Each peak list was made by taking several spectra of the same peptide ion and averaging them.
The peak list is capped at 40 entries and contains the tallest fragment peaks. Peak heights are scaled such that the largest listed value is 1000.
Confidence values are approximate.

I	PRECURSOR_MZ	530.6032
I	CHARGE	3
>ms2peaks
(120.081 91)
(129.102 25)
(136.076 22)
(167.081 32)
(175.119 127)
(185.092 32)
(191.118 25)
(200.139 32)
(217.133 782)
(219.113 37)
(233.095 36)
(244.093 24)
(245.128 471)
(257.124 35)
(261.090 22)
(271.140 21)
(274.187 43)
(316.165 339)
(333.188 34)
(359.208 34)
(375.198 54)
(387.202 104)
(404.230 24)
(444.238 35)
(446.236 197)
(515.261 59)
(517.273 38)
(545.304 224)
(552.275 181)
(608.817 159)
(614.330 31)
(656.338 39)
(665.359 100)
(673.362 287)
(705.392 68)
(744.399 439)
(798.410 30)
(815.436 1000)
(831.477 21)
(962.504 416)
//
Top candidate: EMIISEVRN(+0.98)NEVR
ID confidence: 85%
Other candidates: EMIISEVRNN(+0.98)EVR, probability 5%
Positional isomers that this scan does not fully resolve.
Modified residues: deamidation on N9
Formula: C65H112N20O24S
Calculated mass: 1588.7879 Da
Bond coverage: 7 of 12
Taxon: Escherichia coli
Residues the ladder does not order: E1-M2, S5-E6, V7-N9, N10-E11
Peak annotations, taking the likeliest candidate: 175.119 -> y1; 274.187 -> y2; 517.273 -> y4; 444.238 -> y7++; 552.275 -> y9++; 608.817 -> y10++; 665.359 -> y11++; 261.090 -> b2; 233.095 -> a2

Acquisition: The biological source of the sample is Escherichia coli. Fragmentation type: HCD.